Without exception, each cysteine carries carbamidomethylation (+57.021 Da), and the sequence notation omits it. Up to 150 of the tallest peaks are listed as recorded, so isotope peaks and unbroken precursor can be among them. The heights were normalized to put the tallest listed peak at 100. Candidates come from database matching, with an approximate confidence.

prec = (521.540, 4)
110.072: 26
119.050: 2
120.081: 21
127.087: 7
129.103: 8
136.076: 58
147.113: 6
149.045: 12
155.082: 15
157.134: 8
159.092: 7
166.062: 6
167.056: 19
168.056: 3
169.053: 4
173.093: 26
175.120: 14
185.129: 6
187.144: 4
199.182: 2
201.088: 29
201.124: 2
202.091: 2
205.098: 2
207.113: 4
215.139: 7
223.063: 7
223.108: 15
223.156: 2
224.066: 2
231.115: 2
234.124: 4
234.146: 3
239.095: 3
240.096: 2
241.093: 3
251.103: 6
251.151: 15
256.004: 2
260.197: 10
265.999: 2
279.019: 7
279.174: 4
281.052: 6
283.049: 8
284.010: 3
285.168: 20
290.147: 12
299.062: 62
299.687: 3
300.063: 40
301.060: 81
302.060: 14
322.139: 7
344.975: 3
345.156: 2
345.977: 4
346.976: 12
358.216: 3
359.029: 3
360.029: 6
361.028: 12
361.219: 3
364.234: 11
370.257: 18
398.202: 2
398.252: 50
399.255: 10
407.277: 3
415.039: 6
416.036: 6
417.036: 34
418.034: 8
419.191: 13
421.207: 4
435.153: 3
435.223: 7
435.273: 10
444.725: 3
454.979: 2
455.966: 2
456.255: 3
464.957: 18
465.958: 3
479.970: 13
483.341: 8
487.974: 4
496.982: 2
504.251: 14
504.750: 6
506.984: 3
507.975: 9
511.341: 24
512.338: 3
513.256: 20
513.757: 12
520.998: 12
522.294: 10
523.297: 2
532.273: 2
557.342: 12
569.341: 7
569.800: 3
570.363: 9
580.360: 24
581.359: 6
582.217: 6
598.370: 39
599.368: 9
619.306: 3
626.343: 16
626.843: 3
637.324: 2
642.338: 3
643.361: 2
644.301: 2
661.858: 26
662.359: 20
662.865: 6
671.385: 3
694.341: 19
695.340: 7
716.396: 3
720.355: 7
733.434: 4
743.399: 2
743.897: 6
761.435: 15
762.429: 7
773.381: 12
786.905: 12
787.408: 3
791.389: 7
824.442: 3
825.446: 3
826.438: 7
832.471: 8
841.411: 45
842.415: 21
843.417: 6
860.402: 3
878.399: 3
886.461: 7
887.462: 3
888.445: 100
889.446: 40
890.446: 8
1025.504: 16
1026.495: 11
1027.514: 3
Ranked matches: {"RQLLSYALIHPATSLEDR": "99%"}
Theoretical neutral mass: 2082.1222 Da | From protein: Protein Smaug homolog 1 (SAMD4A, Q9UPU9) | Residues: 123-140 | Residues whose order the peaks leave open: R1-Q2
Ion assignments: 110.072 imm(H), 136.076 imm(Y), 155.082 AT-H2O internal, 157.134 AL-CO internal, 173.093 AT internal, 175.120 y1, 185.129 AL internal, 201.124 LS internal, 223.108 SY-CO internal, 223.156 IH-CO internal, 251.103 SY internal, 251.151 IH internal, 285.168 b2, 290.147 y2, 299.687 b5^2+, 322.139 SYA internal, 364.234 LIH internal, 370.257 a3, 398.252 b3, 399.255 b3 isotope, 419.191 y3, 435.223 LSYA internal, 435.273 ALIH internal, 444.725 y8^2+, 483.341 a4, 504.251 y9-H2O^2+, 504.750 y9-H2O^2+ isotope, 511.341 b4, 513.256 y9^2+, 513.757 y9^2+ isotope, 532.273 y4, 569.800 y10^2+, 580.360 b5-H2O, 581.359 b5-H2O isotope, 598.370 b5, 599.368 b5 isotope, 619.306 y5, 626.343 y11^2+, 626.843 y11^2+ isotope, 661.858 y12^2+, 662.359 y12^2+ isotope, 662.865 y12^2+ 2nd isotope, 720.355 y6, 733.434 a6, 761.435 b6, 773.381 y7-H2O, 786.905 y14^2+, 787.408 y14^2+ isotope, 791.389 y7, 832.471 b7, 888.445 y8, 889.446 y8 isotope, 890.446 y8 2nd isotope, 1025.504 y9

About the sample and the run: Origin (species): Homo sapiens. Precursors were fragmented using HCD.